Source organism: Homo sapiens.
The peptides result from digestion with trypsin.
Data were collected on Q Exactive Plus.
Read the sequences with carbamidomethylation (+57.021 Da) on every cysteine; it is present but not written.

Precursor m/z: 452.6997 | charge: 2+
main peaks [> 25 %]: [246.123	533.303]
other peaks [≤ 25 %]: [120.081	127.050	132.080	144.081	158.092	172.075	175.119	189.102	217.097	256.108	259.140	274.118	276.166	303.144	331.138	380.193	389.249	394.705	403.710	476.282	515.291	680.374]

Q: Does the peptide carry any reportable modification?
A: Yes. Mods: phosphorylation on S2.

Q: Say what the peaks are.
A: 175.119 [y_1 +R]; 276.166 [y_2 +T]; 389.249 [y_3 +I]; 476.282 [y_4 +S]; 533.303 [y_5 +G]; 680.374 [y_6 +F]; 158.092 [y_1-NH3]; 259.140 [y_2-NH3]; 515.291 [y_5-H2O]; 127.050 [b_2-H3PO4]; 274.118 [b_3-H3PO4]; 331.138 [b_4-H3PO4]; 403.710 [prec-H3PO4 2+]; 120.081 [imm. F]

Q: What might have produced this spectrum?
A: GS[+79.9663]FGSITR
Match confidence: 99%